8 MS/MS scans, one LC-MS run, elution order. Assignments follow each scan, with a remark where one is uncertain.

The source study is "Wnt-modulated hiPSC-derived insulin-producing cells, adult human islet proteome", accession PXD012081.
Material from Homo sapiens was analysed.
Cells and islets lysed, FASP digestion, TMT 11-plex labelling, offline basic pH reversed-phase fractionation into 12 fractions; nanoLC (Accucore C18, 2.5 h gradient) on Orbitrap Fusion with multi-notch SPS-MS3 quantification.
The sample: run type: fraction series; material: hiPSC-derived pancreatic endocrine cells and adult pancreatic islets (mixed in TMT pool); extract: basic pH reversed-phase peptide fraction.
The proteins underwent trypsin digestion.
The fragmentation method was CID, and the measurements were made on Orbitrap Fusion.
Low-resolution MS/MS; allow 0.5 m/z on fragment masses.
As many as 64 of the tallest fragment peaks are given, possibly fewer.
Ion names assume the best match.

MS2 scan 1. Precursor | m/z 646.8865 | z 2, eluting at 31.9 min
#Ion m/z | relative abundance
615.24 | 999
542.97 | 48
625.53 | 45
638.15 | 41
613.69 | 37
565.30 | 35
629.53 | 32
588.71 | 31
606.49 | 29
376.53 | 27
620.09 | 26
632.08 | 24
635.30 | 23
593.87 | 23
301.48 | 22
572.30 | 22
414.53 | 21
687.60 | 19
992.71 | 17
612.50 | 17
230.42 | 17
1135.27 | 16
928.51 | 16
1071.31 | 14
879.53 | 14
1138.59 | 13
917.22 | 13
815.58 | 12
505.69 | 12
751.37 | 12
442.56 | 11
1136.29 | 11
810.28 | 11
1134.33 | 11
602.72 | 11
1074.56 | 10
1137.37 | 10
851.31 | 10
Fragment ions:
y1+	376.53
y3+	606.49
b1+	301.48
p-H2O++	638.15
Sequence: (tmt)-AEGTVVMK(tmt) (60%) or (tmt)-ALQVM(ox)EK(tmt) (20%)
The fragments do not clearly separate these candidates.
Observed mass: 1291.758 Da

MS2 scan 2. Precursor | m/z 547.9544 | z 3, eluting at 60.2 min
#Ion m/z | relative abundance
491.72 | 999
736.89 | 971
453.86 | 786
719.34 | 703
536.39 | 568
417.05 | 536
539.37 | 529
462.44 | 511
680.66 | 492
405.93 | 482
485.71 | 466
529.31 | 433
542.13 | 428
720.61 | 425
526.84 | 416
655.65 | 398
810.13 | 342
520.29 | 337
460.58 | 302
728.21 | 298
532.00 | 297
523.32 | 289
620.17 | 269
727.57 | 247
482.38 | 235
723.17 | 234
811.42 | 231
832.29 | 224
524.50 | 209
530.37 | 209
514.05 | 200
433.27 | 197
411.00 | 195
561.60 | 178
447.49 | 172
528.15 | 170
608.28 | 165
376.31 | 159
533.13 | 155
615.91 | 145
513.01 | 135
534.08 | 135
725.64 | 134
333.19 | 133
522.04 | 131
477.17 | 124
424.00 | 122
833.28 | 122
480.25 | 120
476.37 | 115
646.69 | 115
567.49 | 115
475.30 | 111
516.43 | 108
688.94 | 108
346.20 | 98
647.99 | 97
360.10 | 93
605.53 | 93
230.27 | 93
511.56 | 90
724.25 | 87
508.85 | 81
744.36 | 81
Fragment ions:
y3+	333.19
y4+	480.25
y5+	608.28
y6+	723.17
y7+	810.13
y7++	405.93
y8++	462.44
y9++	511.56
b4+	620.17
b5+	719.34
b6+	832.29
b6++	417.05
b7++	460.58
b10++	655.65
p-H2O+++	542.13
y6+ isotope	724.25
b6+ isotope	833.28
Sequence: (tmt)-FVSGVLSDQM(ox)SAR (99%)
Precursor mass error: +1.1 ppm | Intensity explained: 30% | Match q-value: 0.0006 | Protein match: Glucose-6-phosphate exchanger SLC37A4 (SLC37A4, O43826) | Observed mass: 1640.841 Da

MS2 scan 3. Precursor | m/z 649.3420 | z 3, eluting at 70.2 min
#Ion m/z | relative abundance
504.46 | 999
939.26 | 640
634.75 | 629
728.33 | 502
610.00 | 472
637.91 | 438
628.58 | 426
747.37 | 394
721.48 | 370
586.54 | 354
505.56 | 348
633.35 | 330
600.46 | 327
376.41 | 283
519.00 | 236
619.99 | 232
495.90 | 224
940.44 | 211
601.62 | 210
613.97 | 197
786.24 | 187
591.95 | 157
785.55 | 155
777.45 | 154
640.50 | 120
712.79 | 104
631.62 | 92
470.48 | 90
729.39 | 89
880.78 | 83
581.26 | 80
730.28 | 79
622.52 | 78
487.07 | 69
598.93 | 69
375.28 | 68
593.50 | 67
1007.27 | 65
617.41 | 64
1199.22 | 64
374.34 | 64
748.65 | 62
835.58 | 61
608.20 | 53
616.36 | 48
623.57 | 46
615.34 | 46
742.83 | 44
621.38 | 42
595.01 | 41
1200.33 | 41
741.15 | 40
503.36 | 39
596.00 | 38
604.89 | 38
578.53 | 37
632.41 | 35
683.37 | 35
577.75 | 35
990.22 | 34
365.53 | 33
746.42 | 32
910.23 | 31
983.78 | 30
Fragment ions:
y1+	376.41
y3+	633.35
y4+	747.37
y4++	374.34
y6++	504.46
y8++	610.00
y9++	683.37
b3+	581.26
b4+	728.33
b6+	939.26
b6++	470.48
b7++	519.00
b8++	600.46
b10++	721.48
b11++	786.24
y3-H2O+	615.34
y3-NH3+	616.36
b10-H2O++ or b10-NH3++	712.79
b4+ isotope	729.39
b6+ isotope	940.44
Sequence: (tmt)-TSYFPNPYNQEK(tmt) (99%)
Precursor mass error: +2.8 ppm | Intensity explained: 51% | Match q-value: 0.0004 | Protein match: Secretogranin-2 (SCG2, P13521) | Observed mass: 1945.004 Da

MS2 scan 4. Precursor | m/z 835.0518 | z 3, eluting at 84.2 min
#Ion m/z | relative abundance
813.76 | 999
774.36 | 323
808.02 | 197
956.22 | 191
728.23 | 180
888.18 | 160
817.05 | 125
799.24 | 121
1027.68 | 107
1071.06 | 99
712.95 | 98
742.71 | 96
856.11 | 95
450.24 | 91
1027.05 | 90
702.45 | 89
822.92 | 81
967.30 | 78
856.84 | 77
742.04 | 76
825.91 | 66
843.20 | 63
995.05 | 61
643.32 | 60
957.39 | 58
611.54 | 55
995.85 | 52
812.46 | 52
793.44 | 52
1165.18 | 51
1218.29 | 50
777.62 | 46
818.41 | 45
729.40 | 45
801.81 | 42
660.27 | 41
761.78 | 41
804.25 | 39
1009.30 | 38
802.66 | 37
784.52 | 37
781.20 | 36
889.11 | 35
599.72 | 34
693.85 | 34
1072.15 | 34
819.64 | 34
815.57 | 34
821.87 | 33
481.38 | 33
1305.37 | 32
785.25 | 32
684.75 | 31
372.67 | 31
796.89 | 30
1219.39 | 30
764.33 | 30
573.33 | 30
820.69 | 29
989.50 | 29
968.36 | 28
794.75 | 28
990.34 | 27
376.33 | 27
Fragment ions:
y3+	450.24
y5+	728.23
y6+	843.20
y7+	956.22
y8+	1071.06
y9+	1218.29
y10+	1305.37
b9++	599.72
b10++	643.32
b12++	774.36
b14++	888.18
b16++	1027.68
y5+ isotope	729.40
y7+ isotope	957.39
y8+ isotope	1072.15
y9+ isotope	1219.39
Sequence: (tmt)-RSAAEM(ox)YGSSFDLDYDFQR (99%)
Precursor mass error: +0.4 ppm | Intensity explained: 30% | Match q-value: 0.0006 | Protein match: Isoform C1 of Heterogeneous nuclear ribonucleoproteins C1/C2 (HNRNPC, P07910-2) | Observed mass: 2502.134 Da

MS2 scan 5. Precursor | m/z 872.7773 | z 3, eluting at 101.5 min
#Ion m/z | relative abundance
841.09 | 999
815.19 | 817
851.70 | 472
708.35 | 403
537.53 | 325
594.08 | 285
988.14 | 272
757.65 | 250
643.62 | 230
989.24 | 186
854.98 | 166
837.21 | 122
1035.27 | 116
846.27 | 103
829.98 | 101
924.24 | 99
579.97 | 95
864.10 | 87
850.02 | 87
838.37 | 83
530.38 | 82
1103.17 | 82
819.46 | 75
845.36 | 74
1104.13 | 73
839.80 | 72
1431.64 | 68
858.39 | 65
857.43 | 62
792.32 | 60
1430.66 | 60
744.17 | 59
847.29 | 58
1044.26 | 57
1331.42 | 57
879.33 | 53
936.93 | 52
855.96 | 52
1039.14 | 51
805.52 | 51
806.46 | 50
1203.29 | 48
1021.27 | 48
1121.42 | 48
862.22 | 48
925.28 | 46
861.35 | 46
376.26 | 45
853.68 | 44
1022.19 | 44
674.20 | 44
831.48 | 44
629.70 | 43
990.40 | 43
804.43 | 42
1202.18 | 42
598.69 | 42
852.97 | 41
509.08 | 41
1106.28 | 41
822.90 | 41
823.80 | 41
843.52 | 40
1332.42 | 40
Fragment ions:
y6+	744.17
y8+	988.14
y9+	1103.17
y10+	1202.18
y11+	1331.42
y15+++	579.97
b6+	879.33
b8++	537.53
b9++	594.08
b10++	643.62
b11++	708.35
b12++	757.65
b13++	815.19
b15++	936.93
b6-NH3+	862.22
b17-NH3++ or b17-H2O++	1035.27
y8+ isotope	989.24
y9+ isotope	1104.13
y11+ isotope	1332.42
Sequence: (tmt)-QYGTISHGIVEVDPM(ox)LTPEER (99%)
Precursor mass error: -0.1 ppm | Intensity explained: 46% | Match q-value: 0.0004 | Protein match: Amyloid beta precursor like protein 2 (APLP2, Q06481) | Observed mass: 2615.310 Da

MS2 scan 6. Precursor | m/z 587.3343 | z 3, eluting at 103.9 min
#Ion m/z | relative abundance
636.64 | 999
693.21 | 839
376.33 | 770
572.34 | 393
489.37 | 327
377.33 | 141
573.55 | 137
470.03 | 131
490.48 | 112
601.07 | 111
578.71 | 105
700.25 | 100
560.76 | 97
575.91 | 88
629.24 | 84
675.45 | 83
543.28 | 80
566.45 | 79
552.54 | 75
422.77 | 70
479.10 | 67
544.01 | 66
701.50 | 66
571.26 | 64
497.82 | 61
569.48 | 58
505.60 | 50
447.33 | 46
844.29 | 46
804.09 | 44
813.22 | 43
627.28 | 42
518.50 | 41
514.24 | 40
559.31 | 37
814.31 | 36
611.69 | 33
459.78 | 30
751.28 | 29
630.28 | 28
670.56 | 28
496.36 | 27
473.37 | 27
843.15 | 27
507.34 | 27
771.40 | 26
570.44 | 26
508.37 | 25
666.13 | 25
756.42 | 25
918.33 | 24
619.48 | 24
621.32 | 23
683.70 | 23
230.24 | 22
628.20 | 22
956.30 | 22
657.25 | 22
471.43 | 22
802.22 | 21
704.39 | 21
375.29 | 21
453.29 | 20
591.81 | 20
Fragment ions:
y1+	376.33
y2+	489.37
y4+	675.45
b2+	473.37
b3+	572.34
b5+	756.42
b8++	543.28
b9++	601.07
b10++	636.64
b11++	693.21
b7-H2O++	470.03
y1+ isotope	377.33
y2+ isotope	490.48
Sequence: (tmt)-QDVPSSLEDALK(tmt) (99%)
Precursor mass error: +2.4 ppm | Intensity explained: 64% | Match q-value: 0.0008 | Protein match: Kinetochore-associated protein 1 (KNTC1, P50748) | Observed mass: 1758.981 Da

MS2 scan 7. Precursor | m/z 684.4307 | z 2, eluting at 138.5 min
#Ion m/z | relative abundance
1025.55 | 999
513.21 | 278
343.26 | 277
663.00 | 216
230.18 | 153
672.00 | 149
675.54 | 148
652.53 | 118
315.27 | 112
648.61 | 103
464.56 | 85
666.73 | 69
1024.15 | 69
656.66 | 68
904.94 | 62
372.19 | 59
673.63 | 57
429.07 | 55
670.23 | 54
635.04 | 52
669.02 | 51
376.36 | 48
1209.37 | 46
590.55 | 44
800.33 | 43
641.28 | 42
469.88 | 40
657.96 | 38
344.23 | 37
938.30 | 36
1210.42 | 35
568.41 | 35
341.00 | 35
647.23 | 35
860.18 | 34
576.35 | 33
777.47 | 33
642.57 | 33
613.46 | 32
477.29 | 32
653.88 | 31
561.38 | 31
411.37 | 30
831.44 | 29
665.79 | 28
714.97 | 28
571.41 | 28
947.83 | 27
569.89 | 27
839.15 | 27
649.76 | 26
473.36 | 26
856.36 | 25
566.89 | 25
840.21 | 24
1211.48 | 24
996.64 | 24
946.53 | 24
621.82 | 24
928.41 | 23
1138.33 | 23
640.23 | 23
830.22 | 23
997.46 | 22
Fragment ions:
y8+	800.33
y9+	928.41
y9++	464.56
y10+	1025.55
y10++	513.21
b1+	343.26
b3+	568.41
a1+	315.27
p-H2O++	675.54
Sequence: (tmt)-LPQISAVLAAR (85%)
Precursor mass error: -2.2 ppm | Intensity explained: 44% | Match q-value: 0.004 | Protein match: Solute carrier family 66 member 3 (SLC66A3, Q8N755) | Observed mass: 1366.847 Da

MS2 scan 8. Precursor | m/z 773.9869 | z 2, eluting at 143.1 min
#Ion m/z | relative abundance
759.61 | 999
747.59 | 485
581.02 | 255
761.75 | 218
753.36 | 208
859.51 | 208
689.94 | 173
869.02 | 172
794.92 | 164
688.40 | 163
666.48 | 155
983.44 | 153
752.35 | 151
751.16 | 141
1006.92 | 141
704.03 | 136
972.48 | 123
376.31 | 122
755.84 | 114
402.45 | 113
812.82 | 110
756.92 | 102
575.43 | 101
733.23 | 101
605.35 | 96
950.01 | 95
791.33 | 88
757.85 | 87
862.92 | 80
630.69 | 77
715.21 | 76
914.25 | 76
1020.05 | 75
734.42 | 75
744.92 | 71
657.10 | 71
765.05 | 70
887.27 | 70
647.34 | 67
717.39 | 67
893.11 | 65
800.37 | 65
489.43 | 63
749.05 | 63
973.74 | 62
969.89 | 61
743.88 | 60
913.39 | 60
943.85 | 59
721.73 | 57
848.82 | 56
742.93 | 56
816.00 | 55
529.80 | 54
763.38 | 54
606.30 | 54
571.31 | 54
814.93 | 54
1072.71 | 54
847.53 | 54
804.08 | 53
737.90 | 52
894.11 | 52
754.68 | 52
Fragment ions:
y1+	376.31
y2+	489.43
y6+	859.51
y7+	972.48
b3+	575.43
b4+	688.40
y3-NH3+	571.31
Sequence: (tmt)-MTLISPSVLK(tmt) (90%)
Precursor mass error: +1.5 ppm | Intensity explained: 11% | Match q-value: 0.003 | Protein match: Lysine-specific demethylase 4C (KDM4C, Q9H3R0) | Observed mass: 1545.959 Da